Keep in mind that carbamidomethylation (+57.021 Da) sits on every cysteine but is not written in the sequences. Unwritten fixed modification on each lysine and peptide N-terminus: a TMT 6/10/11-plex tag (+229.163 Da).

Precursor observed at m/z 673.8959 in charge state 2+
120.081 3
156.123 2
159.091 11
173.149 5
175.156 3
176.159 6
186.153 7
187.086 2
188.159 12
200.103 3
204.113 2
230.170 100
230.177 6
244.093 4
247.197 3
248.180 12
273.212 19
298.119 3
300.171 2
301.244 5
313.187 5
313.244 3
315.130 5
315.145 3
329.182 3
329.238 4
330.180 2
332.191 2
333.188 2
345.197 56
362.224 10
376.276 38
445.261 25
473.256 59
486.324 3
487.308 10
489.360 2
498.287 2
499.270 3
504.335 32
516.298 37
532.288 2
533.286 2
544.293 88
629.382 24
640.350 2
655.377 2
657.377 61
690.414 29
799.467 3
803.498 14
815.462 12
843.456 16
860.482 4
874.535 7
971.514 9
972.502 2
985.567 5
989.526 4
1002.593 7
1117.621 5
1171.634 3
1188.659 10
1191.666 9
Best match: DQALWQK - very high
Error: +0.9 ppm
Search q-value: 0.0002
Organism: Rattus norvegicus
Precursor neutral mass: 1345.777 Da
Residues the ladder does not order: none
Labelled peaks: 159.091 [Imm-W], 200.103 [internal-QA], 230.170 [tag ion], 300.171 [internal-LW], 313.187 [internal-QAL], 315.145 [internal-WQ], 345.197 [b1], 376.276 [y1], 445.261 [a2], 473.256 [b2], 486.324 [y2-H2O], 487.308 [y2-NH3], 499.270 [internal-QALW], 504.335 [y2], 516.298 [a3], 544.293 [b3], 629.382 [a4], 640.350 [b4-NH3], 657.377 [b4], 690.414 [y3], 803.498 [y4], 815.462 [a5], 843.456 [b5], 874.535 [y5], 971.514 [b6], 985.567 [y6-NH3], 1002.593 [y6]

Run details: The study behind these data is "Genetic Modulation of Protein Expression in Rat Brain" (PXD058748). The sample was obtained from Rattus norvegicus. Recorded for this sample: material: whole brain. Cleaved with trypsin. Acquired on Orbitrap Fusion with HCD.